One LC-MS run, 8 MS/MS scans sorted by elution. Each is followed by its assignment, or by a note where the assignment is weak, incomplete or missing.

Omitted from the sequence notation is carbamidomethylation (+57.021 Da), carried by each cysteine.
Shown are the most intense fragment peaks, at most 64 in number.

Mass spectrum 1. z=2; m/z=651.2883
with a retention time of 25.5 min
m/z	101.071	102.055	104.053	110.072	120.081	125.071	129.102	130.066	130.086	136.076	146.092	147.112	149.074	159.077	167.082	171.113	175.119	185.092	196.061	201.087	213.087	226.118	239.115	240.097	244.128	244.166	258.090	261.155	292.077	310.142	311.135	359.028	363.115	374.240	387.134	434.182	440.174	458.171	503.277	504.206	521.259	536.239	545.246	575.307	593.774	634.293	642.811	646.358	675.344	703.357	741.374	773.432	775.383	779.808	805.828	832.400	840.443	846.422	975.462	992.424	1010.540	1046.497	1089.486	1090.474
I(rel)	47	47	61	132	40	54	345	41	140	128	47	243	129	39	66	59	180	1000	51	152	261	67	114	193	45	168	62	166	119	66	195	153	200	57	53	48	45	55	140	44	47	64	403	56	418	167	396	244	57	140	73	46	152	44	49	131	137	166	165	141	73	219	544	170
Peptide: DPPCEAEELNK
ID confidence: 0.99
Annotated peaks: 185.092 a2, 1089.486 y9, 593.774 y10++, 545.246 y9++, 129.102 y1-H2O, 213.087 b2, 147.112 y1, 261.155 y2, 201.087 internal EA, 992.424 y8, 703.357 y6, 130.086 y1-NH3, 503.277 y4, 832.400 y7, 310.142 b3, 536.239 y9-H2O++, 258.090 internal PC, 374.240 y3, 458.171 internal PCEA, 387.134 internal PCE, 102.055 imm. E, 244.128 y2-NH3

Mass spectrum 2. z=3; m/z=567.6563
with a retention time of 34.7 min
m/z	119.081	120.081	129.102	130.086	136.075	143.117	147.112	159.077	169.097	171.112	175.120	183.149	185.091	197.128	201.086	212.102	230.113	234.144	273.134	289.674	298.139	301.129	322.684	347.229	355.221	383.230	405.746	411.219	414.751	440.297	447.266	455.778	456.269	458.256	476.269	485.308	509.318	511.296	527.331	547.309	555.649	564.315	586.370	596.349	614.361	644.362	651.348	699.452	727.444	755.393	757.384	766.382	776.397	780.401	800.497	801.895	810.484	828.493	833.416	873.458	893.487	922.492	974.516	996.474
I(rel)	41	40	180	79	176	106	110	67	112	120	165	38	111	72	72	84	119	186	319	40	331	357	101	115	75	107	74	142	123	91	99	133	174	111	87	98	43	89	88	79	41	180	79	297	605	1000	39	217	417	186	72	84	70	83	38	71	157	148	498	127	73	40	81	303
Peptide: RVALSSLTTQPAEISK
ID confidence: 0.99
Annotated peaks: 644.362 y6, 614.361 b6, 727.444 b7, 298.139 internal PAE, 596.349 b6-H2O, 699.452 a7, 234.144 y2, 755.393 y7-NH3, 129.102 y1-H2O, 456.269 b9-H2O++, 810.484 b8-H2O, 828.493 b8, 873.458 y8, 414.751 b8++, 171.112 internal VA, 230.113 internal TQ, 347.229 y3, 169.097 internal PA, 458.256 y4-H2O, 147.112 y1, 143.117 internal VA-CO, 322.684 y6++, 440.297 b4, 527.331 b5, 476.269 y4, 212.102 internal TQ-H2O, 974.516 y9, 586.370 a6, 547.309 y5, 130.086 y1-NH3, 355.221 b7-H2O++, 405.746 b8-H2O++, 201.086 internal AE, 509.318 b5-H2O, 120.081 b2-NH3++, 800.497 a8

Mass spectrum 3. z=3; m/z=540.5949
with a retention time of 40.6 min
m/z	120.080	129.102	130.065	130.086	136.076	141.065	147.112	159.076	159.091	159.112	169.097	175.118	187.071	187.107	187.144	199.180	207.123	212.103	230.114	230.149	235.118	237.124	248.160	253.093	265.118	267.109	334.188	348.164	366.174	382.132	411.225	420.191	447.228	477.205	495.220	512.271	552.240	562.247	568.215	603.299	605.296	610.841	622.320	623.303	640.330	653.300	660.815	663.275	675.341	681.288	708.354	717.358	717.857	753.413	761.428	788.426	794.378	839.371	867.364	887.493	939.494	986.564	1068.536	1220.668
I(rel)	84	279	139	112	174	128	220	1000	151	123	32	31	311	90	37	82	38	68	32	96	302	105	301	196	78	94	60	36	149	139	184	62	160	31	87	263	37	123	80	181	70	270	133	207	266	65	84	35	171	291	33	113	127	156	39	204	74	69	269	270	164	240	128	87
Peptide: DALDHEWIQTYTK
ID confidence: 0.99
Annotated peaks: 159.076 a2, 187.071 b2, 248.160 y2, 681.288 b6, 129.102 y1-H2O, 867.364 b7, 640.330 y5, 512.271 y4, 147.112 y1, 623.303 y5-NH3, 253.093 internal DH, 411.225 y3, 603.299 y9++, 136.076 imm. Y, 939.494 y7, 753.413 y6, 159.091 imm. W, 366.174 internal LDH, 382.132 internal DHE, 622.320 y5-H2O, 1068.536 y8, 717.857 y11++ isotope, 717.358 y11++, 130.086 y1-NH3, 237.124 internal TY-CO, 230.149 y2-H2O, 267.109 internal HE, 495.220 internal LDHE, 660.815 y10++, 568.215 internal DHEW, 265.118 internal TY, 839.371 a7, 212.103 internal QT-H2O, 552.240 b5, 663.275 b6-H2O, 708.354 y11-H2O++, 230.114 internal QT

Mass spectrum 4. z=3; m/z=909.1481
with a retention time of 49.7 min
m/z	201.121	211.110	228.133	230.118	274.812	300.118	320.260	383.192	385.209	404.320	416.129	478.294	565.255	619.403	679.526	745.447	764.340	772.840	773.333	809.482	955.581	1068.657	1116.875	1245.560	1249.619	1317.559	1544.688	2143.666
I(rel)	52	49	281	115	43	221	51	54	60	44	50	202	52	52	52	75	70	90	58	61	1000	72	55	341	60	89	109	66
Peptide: VQTTTEERDANPSDILPLGDTILVK
ID confidence: 0.90
Annotated peaks: 955.581 y9, 1245.560 b11, 228.133 b2, 300.118 internal PSD, 478.294 y9++, 1544.688 b14, 772.840 b14++, 745.447 y7, 1068.657 y10, 764.340 b14-NH3++, 383.192 internal PLGD, 211.110 b2-NH3

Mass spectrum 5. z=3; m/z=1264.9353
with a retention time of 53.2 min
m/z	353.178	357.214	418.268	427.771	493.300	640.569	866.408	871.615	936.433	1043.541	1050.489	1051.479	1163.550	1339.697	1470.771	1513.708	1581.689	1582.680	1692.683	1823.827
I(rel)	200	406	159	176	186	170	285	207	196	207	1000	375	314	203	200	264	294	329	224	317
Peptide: KIDPPSQLNTLMMSSQAQLQCEEINAACSETLGK
ID confidence: 0.60
Close rivals: something unlisted (confidence 0.40)
Annotated peaks: 1050.489 y10, 357.214 b3, 1582.680 y14 isotope, 1823.827 b33++, 1163.550 y11, 1581.689 y14, 936.433 y9, 418.268 y4

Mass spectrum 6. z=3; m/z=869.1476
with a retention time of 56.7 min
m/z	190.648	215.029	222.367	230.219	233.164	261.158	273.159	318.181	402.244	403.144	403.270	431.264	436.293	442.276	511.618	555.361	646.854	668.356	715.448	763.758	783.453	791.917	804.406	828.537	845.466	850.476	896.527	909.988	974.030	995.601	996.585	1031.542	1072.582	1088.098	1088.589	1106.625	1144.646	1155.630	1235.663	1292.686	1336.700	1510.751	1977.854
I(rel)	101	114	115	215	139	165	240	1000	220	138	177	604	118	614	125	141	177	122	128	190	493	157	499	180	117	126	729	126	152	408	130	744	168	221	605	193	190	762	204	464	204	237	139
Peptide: GLFLIDKEGVLQHCVINNLPLGR
ID confidence: 0.99
Annotated peaks: 318.181 b3, 1155.630 y10, 1031.542 y18++, 896.527 y8, 442.276 y4, 431.264 b4, 783.453 y7, 1292.686 y11, 995.601 y9, 1088.098 y19++, 1144.646 y20++, 646.854 y11++, 403.270 a4, 261.158 internal LF, 974.030 y17++, 555.361 y5, 233.164 internal LF-CO, 909.988 y16++, 845.466 y15++

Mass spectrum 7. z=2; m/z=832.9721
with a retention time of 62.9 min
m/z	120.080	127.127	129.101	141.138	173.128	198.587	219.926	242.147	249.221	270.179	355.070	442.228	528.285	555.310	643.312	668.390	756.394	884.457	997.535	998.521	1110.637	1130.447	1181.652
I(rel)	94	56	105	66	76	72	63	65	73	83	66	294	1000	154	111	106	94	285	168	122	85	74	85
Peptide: DALAALLLQLDPQQR
ID confidence: 0.99
Annotated peaks: 528.285 y4, 442.228 b5, 884.457 y7, 997.535 y8, 555.310 b6, 643.312 y5, 668.390 b7, 756.394 y6, 242.147 internal LQ

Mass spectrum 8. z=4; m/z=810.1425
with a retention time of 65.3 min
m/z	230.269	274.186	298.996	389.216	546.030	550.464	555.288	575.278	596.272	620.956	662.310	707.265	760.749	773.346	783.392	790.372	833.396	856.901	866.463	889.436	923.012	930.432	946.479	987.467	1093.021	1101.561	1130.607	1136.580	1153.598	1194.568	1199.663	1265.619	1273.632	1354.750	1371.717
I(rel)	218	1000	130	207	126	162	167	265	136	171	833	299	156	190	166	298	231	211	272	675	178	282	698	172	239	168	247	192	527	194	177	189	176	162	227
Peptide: DKHDILNFGIPMGCNFIAASFVQSADDVR
ID confidence: 0.90
Annotated peaks: 274.186 y2, 662.310 y6, 889.436 y8, 1153.598 b10, 707.265 internal PMGCNF, 790.372 y7, 930.432 b16++, 575.278 y5, 1093.021 b20-NH3++, 856.901 b15++, 389.216 y3, 1194.568 y11, 1136.580 b10-NH3, 773.346 y7-NH3, 1265.619 y12
Probable second peptide in the scan: KLMQLLEEDTVAILDSQLNEK/3 at m/z 810.77, with 833.396 y7, 946.479 y8, 1130.607 y10, 1371.717 b12

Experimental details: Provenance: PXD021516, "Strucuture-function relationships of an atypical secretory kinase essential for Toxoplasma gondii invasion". The sample under study is from Toxoplasma gondii GT1. enzyme=trypsin. Source instrument: Q Exactive Plus.